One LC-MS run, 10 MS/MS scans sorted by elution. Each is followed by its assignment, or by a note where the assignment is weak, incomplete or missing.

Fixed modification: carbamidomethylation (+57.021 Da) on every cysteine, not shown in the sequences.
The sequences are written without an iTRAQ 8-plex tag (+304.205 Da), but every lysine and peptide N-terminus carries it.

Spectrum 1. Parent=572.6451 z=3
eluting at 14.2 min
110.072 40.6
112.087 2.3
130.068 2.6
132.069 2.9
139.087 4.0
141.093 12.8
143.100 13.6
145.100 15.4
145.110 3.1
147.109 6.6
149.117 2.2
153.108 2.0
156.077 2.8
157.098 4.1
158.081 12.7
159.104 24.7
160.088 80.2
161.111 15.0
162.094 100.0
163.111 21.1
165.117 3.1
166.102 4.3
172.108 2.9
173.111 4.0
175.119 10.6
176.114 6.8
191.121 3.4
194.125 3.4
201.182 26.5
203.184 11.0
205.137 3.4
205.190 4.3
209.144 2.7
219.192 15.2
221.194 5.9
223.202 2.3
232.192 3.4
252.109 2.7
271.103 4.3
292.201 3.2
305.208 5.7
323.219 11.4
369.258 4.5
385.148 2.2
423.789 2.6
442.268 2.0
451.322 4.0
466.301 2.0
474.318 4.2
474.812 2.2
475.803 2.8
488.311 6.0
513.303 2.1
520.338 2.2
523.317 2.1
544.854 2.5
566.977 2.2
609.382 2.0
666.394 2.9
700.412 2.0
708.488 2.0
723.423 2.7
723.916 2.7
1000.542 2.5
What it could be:
#1 KTHIQDNHD, 0.55
Observed mass: 1714.913 Da
Peak assignments: {"y2": 271.10, "y3": 385.15, "b1^2": 369.26, "b3^2": 488.31, "b4^2": 544.85, "b6^2": 666.39, "b7^2": 723.42, "prec-17^3": 566.98, "Imm-H": 110.07}

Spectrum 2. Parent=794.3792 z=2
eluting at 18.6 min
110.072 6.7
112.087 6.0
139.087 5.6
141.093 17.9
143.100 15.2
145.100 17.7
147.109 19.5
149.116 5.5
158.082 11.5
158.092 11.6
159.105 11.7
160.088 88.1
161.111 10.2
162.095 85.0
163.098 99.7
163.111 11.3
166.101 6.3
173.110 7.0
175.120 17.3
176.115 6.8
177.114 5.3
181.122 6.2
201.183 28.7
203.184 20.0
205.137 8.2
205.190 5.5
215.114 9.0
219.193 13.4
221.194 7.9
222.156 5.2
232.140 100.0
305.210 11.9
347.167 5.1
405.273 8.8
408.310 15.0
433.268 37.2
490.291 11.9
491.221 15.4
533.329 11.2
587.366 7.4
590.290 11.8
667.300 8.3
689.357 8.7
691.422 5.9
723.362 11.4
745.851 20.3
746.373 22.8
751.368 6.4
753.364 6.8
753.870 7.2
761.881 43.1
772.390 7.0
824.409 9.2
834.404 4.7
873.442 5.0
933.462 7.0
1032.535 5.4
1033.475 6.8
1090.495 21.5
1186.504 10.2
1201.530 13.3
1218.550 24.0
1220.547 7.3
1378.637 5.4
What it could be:
#1 QGCTM(+15.99)VVGSDGR as its M+1 isotope, 0.99
From protein: Phosphoglucomutase-like protein 5 (PGM5, Q15124)
Position in protein: 58-69
Observed mass: 1586.744 Da (M+1 peak)
Peak assignments: {"y1": 175.12, "y2": 232.14, "y3": 347.17, "y5": 491.22, "y6": 590.29, "y7": 689.36, "b1": 433.27, "b2": 490.29, "b4": 751.37, "y1-17": 158.09, "y2-17": 215.11, "y8-64": 772.39, "y9-64": 873.44, "y10-64": 1033.48, "y11-64": 1090.50, "b5-64": 834.40, "a1": 405.27, "prec-64^2": 761.88, "Imm-R-17": 112.09}

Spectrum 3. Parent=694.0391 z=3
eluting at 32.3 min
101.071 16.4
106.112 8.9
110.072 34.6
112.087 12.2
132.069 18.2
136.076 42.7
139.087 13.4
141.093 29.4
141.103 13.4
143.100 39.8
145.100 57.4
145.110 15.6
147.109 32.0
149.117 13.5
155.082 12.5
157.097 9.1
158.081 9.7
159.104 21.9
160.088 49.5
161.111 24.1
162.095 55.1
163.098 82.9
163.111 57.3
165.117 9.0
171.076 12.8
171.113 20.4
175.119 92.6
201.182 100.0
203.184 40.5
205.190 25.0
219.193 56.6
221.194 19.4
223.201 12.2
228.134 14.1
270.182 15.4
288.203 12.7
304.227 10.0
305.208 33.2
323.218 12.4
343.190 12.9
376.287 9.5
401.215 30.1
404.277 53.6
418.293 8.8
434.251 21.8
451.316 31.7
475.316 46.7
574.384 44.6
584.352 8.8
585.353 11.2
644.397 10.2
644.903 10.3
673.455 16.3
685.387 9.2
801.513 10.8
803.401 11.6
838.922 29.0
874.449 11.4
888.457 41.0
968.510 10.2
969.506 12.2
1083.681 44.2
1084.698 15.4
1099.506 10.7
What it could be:
#1 VAVVQYSGTGQ(+0.98)QRPER, 0.70
#2 VAVVQYSGTGQQ(+0.98)RPER, 0.25
Positional isomers that this scan does not fully resolve.
From protein: Collagen alpha-1(VI) chain (COL6A1, P12109)
Position in protein: 873-888
Observed mass: 2079.095 Da
Peak assignments, taking the likeliest candidate: {"y1": 175.12, "y3": 401.22, "y5^2": 343.19, "y14^2": 803.40, "y15^2": 838.92, "b1": 404.28, "b2": 475.32, "b3": 574.38, "b4": 673.46, "b5": 801.51, "y10-17": 1099.51, "a1": 376.29, "int AVV": 270.18, "Imm-Q": 101.07, "Imm-R-17": 112.09, "Imm-Y": 136.08}

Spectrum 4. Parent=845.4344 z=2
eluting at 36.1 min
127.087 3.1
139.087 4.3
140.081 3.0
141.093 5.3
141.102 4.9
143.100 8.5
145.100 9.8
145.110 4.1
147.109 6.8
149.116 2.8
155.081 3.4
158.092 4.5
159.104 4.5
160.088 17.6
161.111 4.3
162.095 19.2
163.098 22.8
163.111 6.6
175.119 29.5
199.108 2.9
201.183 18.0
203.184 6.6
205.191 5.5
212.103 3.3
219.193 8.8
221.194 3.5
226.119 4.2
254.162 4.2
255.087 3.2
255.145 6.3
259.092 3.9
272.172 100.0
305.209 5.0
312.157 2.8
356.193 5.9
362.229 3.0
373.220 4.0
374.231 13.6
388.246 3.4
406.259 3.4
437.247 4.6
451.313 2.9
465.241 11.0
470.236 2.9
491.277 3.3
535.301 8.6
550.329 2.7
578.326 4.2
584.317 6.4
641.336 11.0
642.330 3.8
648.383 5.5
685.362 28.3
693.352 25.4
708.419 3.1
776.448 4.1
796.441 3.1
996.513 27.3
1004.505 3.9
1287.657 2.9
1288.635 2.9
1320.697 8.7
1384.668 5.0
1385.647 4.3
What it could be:
#1 CLDPVDTPNPTR as its M+1 isotope, 0.95
From protein: Antileukoproteinase (SLPI, P03973)
Position in protein: 72-83
Observed mass: 1688.854 Da (M+1 peak)
Peak assignments: {"y1": 175.12, "y3": 373.22, "y5": 584.32, "y6": 685.36, "y9": 996.51, "b1": 465.24, "b2": 578.33, "b3": 693.35, "b6": 1004.51, "y1-17": 158.09, "y3-17": 356.19, "y4-17": 470.24, "a1": 437.25, "a2": 550.33, "int DPV": 312.16}

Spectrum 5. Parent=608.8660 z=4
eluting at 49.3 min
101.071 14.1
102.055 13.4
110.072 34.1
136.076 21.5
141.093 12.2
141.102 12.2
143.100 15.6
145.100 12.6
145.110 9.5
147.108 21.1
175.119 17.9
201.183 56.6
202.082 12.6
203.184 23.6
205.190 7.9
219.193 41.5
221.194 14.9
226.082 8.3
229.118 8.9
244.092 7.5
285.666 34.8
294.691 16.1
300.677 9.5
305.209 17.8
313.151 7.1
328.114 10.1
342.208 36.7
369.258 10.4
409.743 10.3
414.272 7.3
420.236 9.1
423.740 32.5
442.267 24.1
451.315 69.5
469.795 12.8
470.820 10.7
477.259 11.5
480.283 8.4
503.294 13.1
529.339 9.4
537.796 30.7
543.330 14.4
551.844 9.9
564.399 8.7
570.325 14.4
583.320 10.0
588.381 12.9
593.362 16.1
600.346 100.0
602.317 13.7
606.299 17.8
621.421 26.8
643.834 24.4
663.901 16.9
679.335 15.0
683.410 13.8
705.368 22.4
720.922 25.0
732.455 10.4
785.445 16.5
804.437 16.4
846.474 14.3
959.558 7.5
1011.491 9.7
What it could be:
#1 KGGSFQLNELQGLK as its M+1 isotope, 0.99
From protein: Lactotransferrin (LTF, P02788)
Position in protein: 119-132
Observed mass: 2431.435 Da (M+1 peak)
Peak assignments: {"y1": 451.32, "y2": 564.40, "y3": 621.42, "b1^2": 369.26, "b4^2": 469.80, "b5^2": 543.33, "b7^2": 663.90, "b8^2": 720.92, "b9^2": 785.45, "y4-17": 732.46, "Imm-Q": 101.07, "Imm-E": 102.06, "cleaved tag": 305.21}

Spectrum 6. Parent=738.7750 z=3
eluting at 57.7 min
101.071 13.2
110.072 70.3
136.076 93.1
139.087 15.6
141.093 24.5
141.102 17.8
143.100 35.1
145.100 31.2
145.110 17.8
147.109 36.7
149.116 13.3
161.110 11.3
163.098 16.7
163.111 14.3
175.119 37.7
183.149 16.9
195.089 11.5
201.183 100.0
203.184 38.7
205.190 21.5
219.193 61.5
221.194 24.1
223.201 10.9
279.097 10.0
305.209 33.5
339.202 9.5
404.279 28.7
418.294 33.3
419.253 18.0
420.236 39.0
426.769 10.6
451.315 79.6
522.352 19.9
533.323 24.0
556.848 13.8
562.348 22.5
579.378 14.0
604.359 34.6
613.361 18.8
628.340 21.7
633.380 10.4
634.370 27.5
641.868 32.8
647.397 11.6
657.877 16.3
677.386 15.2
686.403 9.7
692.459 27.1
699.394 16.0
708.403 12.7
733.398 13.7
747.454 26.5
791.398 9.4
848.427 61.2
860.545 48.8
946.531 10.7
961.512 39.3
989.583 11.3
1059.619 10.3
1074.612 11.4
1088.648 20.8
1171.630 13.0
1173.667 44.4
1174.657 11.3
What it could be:
#1 ISEILLDHGAPIQAK as its M+1 isotope, 0.90
#2 ISEILLDHGAPIQ(+0.98)AK, 0.10
The extra dalton could be deamidation or an isotope peak.
From protein: Ankyrin-1 (ANK1, P16157)
Position in protein: 287-301
Observed mass: 2213.303 Da (M+1 peak)
Peak assignments, taking the likeliest candidate: {"y1": 451.32, "y2": 522.35, "b1": 418.29, "b3": 634.37, "b4": 747.45, "b5": 860.55, "b7": 1088.65, "b8^2": 613.36, "b9^2": 641.87, "b10^2": 677.39, "y3-17": 633.38, "b8-18^2": 604.36, "int PIQ": 339.20, "Imm-Q": 101.07, "Imm-H": 110.07}

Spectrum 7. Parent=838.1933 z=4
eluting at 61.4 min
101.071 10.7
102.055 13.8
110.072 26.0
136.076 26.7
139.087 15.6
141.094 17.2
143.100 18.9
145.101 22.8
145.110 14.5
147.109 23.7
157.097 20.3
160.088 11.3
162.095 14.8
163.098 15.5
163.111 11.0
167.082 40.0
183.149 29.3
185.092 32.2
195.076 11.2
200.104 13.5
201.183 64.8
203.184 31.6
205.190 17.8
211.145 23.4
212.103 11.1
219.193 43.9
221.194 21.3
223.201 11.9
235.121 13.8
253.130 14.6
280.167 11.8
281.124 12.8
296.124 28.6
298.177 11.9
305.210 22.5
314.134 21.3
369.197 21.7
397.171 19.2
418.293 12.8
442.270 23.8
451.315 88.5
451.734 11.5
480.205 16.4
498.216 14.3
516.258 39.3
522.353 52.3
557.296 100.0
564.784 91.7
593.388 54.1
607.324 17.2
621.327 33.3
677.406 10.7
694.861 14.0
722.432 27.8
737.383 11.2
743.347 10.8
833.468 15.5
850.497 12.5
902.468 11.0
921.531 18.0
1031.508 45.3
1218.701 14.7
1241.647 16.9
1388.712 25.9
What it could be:
#1 HDPTFEPLFPSETTLNPSLAQEAAK as its M+1 isotope, 0.90
#2 HDPTFEPLFPSETTLN(+0.98)PSLAQEAAK, 0.05
The extra dalton could be deamidation or an isotope peak.
From protein: Sushi domain-containing protein 2 (SUSD2, Q9UGT4)
Position in protein: 657-681
Observed mass: 3348.744 Da (M+1 peak)
Peak assignments, taking the likeliest candidate: {"y1": 451.32, "y2": 522.35, "y3": 593.39, "y4": 722.43, "y5": 850.50, "y6": 921.53, "y9": 1218.70, "b1": 442.27, "b2": 557.30, "b5": 902.47, "b5^2": 451.73, "b6": 1031.51, "b6^2": 516.26, "b7^2": 564.78, "b8": 1241.65, "b8^2": 621.33, "b9": 1388.71, "b9^2": 694.86, "y5-17": 833.47, "b4-18": 737.38, "b4-18^2": 369.20, "int PS-28": 157.10, "int PS-18": 167.08, "int PL-28": 183.15, "int PS": 185.09, "int AQ": 200.10, "int PL": 211.15, "int NP": 212.10, "int PSL-18": 280.17, "int DPT-18": 296.12, "int PSL": 298.18, "int DPT": 314.13, "Imm-Q": 101.07, "Imm-E": 102.06, "Imm-H": 110.07, "cleaved tag": 305.21}

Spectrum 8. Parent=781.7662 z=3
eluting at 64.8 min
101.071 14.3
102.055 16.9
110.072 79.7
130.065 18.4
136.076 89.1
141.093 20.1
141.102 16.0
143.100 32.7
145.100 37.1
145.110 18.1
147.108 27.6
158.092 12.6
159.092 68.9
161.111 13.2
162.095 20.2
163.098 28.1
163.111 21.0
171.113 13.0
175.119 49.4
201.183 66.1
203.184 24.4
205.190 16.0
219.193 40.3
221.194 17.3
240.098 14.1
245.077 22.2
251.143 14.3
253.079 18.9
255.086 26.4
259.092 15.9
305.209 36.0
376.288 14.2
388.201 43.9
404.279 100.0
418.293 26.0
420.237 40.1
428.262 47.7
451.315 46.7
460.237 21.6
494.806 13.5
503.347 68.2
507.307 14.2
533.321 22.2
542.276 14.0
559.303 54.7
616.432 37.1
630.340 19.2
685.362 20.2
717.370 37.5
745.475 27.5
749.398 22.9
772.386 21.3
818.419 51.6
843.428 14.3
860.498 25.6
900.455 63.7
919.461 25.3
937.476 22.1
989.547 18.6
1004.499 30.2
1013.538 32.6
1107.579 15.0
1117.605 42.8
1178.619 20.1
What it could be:
#1 VVIEDEQLVLGASQEPVGR as its M+1 isotope, 0.99
From protein: Twinfilin-2 (TWF2, Q6IBS0)
Position in protein: 30-48
Observed mass: 2342.277 Da (M+1 peak)
Peak assignments: {"y1": 175.12, "y4": 428.26, "y6": 685.36, "y7": 772.39, "y8": 843.43, "y9": 900.46, "y10": 1013.54, "b1": 404.28, "b2": 503.35, "b3": 616.43, "b4": 745.48, "b5": 860.50, "b6": 989.55, "b7": 1117.61, "y1-17": 158.09, "a1": 376.29, "Imm-Q": 101.07, "Imm-E": 102.06}

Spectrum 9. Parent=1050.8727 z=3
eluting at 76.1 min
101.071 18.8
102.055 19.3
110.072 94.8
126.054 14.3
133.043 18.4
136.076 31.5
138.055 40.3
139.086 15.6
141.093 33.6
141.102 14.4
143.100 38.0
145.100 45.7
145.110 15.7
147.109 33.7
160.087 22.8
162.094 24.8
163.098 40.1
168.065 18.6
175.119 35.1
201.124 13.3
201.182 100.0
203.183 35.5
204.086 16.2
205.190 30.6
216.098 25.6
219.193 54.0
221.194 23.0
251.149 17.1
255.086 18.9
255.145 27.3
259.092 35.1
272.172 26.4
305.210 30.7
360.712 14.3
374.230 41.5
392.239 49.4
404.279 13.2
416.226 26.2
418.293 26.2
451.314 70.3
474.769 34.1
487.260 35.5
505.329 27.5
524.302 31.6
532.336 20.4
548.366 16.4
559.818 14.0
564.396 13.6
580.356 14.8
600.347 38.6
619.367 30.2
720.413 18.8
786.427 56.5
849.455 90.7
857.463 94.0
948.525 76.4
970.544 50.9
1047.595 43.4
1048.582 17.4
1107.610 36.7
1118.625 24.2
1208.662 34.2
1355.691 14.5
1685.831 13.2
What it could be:
#1 SINTEVVACSVDSQFTHLAWINTPR as its M+1 isotope, 0.99
From protein: Peroxiredoxin-4 (PRDX4, Q13162)
Position in protein: 140-164
Observed mass: 3149.596 Da (M+1 peak)
Peak assignments: {"y1": 175.12, "y2": 272.17, "y4": 487.26, "y5": 600.35, "y6": 786.43, "y7": 857.46, "y8": 970.54, "y9": 1107.61, "y10": 1208.66, "y14": 1685.83, "b1": 392.24, "b2": 505.33, "b3": 619.37, "b4": 720.41, "b5": 849.46, "b6": 948.53, "b7": 1047.60, "b8": 1118.63, "y2-17": 255.15, "int NT": 216.10, "int HL": 251.15, "Imm-Q": 101.07, "Imm-E": 102.06, "Imm-H": 110.07, "Imm-C(cam)": 133.04, "cleaved tag": 305.21}

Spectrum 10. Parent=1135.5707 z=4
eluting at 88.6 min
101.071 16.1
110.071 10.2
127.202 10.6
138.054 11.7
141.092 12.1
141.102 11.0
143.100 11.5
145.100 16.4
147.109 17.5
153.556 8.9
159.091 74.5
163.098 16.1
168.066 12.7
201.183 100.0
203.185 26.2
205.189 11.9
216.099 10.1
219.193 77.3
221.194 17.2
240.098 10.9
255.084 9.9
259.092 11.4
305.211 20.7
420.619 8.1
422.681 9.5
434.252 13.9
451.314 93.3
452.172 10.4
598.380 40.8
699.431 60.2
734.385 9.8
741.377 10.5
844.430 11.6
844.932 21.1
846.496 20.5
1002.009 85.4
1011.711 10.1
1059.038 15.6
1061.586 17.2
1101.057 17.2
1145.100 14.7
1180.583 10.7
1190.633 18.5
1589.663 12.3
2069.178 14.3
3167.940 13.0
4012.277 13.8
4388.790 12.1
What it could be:
#1 EALKDEYDDLSDLTAAQQETLSDWESQFTFK as its M+3 isotope, 0.80
#2 EALKDEYDDLSDLTAAQQ(+0.98)ETLSDWESQFTFK as its M+2 isotope, 0.05
#3 EALKDEYDDLSDLTAAQ(+0.98)QETLSDWESQFTFK as its M+2 isotope, 0.05
The extra dalton could be deamidation or an isotope peak.
From protein: Membrane-associated progesterone receptor component 1 (PGRMC1, O00264)
Position in protein: 133-163
Observed mass: 4538.254 Da (M+3 peak)
Peak assignments, taking the likeliest candidate: {"y1": 451.31, "y2": 598.38, "y3": 699.43, "y4": 846.50, "y6": 1061.59, "y7": 1190.63, "b1": 434.25, "b9^2": 844.43, "b12^2": 1002.01, "int SQ": 216.10, "Imm-Q": 101.07, "Imm-W": 159.09, "cleaved tag": 305.21, "b9^2 isotope": 844.93}

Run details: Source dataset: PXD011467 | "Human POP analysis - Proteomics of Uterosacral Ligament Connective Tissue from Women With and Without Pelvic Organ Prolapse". Material from Homo sapiens was analysed. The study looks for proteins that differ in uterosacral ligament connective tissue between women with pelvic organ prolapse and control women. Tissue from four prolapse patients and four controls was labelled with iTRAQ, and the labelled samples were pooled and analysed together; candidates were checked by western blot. Recorded for this sample: material: uterosacral ligament connective tissue. Peptides were produced with trypsin as the protease. Recorded on Q Exactive.